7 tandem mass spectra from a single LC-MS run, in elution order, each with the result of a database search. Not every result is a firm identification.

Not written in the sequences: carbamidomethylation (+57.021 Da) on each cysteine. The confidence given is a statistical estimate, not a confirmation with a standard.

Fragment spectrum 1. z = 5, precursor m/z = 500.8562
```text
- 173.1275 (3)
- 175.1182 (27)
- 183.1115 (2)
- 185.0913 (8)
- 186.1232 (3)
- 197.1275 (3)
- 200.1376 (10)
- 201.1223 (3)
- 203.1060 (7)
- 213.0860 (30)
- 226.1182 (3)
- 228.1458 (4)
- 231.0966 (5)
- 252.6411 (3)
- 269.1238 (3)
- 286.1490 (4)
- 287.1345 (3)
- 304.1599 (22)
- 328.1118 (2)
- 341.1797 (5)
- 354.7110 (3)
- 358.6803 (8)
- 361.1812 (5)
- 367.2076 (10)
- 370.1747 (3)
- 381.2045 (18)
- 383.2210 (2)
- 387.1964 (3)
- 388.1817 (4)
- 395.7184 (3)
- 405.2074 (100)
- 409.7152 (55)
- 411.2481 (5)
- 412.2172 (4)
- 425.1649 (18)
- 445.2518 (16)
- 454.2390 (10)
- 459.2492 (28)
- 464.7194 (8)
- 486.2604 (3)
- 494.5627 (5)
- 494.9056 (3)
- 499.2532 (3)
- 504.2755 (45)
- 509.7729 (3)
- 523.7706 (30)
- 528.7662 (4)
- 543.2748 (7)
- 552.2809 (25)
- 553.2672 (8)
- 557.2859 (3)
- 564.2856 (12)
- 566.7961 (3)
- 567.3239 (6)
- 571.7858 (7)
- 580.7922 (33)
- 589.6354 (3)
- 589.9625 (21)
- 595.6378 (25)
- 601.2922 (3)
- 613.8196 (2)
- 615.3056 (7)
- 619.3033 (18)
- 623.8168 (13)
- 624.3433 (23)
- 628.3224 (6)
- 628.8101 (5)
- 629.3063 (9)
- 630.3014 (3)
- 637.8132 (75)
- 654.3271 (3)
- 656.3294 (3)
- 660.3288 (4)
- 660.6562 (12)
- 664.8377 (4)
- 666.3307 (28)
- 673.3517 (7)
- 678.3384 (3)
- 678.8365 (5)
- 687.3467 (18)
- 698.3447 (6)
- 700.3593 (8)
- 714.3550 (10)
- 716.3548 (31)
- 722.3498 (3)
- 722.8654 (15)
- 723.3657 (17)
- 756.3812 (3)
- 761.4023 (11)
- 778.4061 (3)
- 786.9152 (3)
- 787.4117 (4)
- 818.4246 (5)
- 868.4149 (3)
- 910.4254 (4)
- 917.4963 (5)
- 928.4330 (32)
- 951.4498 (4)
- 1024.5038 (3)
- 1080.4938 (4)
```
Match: no reliable match

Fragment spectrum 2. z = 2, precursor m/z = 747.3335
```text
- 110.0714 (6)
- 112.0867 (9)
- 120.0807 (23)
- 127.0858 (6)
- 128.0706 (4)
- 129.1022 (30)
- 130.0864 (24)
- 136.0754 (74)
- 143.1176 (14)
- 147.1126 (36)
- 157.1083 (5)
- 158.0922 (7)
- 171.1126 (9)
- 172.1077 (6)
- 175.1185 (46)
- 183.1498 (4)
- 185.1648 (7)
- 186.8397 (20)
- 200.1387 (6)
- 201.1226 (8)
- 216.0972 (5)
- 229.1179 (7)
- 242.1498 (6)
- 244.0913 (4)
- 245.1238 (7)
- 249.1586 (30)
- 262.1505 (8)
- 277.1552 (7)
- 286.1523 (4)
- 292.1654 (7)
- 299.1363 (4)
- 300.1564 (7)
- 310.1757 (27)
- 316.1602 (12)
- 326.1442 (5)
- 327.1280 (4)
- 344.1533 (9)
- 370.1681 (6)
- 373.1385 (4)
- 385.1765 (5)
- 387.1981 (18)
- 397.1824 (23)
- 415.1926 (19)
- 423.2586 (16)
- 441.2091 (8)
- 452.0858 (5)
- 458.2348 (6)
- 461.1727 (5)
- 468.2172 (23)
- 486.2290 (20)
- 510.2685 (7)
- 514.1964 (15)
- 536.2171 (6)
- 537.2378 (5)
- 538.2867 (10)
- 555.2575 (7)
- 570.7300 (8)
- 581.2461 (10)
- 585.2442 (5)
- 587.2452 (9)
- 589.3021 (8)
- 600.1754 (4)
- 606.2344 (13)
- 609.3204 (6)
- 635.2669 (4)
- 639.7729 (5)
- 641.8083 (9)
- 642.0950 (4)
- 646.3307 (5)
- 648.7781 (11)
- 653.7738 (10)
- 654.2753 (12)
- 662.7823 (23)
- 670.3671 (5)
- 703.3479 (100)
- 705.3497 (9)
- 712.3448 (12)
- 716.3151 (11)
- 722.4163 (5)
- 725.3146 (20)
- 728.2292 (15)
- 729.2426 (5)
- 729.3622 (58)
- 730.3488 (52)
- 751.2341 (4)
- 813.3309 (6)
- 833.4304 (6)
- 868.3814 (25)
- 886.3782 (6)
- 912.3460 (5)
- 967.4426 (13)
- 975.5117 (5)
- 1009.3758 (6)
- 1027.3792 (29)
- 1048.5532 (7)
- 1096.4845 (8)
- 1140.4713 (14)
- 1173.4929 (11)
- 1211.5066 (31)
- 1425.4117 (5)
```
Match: unassigned

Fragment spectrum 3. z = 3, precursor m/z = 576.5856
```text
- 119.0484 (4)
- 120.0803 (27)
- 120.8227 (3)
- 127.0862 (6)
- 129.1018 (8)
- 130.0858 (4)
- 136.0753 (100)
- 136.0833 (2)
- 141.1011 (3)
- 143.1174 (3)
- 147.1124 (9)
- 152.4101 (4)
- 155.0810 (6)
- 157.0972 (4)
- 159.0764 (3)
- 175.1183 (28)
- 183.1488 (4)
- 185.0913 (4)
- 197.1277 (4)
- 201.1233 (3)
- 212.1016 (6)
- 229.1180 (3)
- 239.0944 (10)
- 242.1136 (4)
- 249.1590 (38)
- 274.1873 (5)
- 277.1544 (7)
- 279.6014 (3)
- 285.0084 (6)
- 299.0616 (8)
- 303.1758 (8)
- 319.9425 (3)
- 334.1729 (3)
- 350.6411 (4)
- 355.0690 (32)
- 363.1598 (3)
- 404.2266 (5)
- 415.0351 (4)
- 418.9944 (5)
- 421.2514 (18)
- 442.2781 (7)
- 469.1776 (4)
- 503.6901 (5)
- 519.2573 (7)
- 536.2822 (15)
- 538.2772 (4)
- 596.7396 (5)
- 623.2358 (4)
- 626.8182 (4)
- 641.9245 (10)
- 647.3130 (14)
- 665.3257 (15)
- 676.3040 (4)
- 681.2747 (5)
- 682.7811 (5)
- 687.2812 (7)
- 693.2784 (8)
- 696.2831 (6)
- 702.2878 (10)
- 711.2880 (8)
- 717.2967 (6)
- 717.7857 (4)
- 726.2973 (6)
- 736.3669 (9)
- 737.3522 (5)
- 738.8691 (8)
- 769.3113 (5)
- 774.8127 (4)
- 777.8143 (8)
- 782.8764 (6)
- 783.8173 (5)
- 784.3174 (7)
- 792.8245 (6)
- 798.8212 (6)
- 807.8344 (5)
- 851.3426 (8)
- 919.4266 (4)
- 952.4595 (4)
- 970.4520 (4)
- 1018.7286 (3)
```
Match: unidentified

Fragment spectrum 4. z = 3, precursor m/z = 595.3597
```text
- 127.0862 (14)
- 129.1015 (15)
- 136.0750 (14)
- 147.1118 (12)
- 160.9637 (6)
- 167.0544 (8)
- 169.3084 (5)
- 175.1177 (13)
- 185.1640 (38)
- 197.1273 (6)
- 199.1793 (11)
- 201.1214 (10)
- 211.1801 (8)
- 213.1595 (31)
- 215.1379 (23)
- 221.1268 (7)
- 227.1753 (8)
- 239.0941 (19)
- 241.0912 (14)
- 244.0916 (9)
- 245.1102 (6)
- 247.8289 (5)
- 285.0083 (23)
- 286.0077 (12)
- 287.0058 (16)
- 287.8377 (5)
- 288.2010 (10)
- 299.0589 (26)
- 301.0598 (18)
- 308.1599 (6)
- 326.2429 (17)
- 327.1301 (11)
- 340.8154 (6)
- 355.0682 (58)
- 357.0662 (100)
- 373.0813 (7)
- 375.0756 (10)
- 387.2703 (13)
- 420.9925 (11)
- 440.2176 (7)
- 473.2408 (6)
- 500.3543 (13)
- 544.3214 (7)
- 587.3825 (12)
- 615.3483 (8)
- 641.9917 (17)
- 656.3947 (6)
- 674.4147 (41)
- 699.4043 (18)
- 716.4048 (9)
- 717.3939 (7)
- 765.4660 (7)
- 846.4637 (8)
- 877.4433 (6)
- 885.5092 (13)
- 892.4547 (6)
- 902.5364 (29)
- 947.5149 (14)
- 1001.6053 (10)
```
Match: no peptide assigned

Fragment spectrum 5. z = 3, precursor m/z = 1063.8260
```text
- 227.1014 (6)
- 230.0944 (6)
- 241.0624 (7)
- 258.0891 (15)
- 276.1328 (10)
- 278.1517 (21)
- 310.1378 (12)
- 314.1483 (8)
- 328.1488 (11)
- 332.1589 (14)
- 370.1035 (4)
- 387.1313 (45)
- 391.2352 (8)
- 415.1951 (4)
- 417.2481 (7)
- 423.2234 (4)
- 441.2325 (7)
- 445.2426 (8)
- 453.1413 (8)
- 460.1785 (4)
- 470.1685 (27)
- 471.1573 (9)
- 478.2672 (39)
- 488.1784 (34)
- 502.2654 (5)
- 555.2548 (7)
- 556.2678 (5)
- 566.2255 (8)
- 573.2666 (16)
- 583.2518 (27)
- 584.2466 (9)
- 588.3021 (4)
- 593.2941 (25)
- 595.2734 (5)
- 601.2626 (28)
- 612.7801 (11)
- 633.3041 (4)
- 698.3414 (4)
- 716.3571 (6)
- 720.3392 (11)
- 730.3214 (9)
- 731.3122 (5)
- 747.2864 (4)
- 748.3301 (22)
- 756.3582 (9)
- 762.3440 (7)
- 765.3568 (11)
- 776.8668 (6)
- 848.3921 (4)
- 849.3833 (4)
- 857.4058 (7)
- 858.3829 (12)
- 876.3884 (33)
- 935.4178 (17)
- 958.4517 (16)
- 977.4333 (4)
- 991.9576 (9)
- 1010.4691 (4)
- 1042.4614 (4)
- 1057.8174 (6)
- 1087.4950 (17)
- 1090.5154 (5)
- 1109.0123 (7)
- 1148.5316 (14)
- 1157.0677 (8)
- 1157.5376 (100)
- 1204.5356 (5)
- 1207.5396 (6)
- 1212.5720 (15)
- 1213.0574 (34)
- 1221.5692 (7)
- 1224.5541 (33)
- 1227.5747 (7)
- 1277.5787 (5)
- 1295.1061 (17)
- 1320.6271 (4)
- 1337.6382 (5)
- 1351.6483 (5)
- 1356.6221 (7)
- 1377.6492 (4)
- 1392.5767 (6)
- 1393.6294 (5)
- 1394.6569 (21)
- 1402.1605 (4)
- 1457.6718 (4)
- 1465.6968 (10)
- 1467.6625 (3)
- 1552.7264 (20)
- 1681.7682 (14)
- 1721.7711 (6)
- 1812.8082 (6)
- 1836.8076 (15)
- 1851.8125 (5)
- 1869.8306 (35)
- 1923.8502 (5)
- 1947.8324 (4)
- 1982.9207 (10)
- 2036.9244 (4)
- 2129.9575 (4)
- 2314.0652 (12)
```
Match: no reliable match
Several fragments fit a peptide of similar m/z: CPETLFQPSFIGMESAGIHETTYNSIMK (3+), giving 258.0891 is b2, 278.1517 is y2, 387.1313 is b3, 391.2352 is y3, 478.2672 is y4, 488.1784 is b4, 601.2626 is b5, 748.3301 is b6, 876.3884 is b7, 1207.5396 is b10, 1320.6271 is b11, 1377.6492 is b12

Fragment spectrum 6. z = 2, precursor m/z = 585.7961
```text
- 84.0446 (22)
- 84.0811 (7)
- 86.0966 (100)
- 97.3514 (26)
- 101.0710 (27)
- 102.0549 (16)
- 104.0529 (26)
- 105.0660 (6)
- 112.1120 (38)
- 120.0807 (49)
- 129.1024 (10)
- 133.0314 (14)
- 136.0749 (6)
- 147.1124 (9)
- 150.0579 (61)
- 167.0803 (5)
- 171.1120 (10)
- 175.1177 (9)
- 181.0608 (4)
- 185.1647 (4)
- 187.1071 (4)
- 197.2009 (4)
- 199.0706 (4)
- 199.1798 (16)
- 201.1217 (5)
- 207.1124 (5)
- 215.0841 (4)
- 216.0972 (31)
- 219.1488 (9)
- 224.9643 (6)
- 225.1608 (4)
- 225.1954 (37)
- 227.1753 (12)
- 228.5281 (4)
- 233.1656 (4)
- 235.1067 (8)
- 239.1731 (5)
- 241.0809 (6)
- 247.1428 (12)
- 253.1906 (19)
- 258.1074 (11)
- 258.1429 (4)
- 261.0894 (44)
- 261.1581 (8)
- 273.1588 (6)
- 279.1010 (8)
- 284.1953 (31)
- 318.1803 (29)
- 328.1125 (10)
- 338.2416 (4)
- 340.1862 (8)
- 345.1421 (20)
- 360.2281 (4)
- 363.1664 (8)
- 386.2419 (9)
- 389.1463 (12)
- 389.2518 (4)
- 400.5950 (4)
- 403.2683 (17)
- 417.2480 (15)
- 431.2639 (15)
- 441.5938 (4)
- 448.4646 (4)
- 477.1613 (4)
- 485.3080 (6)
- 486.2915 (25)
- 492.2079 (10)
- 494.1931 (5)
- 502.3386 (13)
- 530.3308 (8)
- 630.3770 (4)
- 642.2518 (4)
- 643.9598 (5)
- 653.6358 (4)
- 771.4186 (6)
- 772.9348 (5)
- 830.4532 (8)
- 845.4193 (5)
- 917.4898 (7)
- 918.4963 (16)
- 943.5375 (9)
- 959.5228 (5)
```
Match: unassigned

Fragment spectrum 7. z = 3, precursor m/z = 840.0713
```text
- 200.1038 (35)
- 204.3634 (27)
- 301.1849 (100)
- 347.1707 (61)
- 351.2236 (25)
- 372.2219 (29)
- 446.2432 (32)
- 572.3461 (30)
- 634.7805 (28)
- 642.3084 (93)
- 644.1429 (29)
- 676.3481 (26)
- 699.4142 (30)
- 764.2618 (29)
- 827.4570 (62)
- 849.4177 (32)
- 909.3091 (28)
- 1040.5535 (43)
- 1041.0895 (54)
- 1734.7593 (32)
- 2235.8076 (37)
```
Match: unassigned

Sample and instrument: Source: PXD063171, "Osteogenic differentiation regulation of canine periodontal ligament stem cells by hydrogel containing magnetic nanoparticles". Source species: Canis lupus lupus. Recorded for this sample: material: periodontal ligament stem cells. Cleaved with trypsin. The instrument in this experiment was Q Exactive.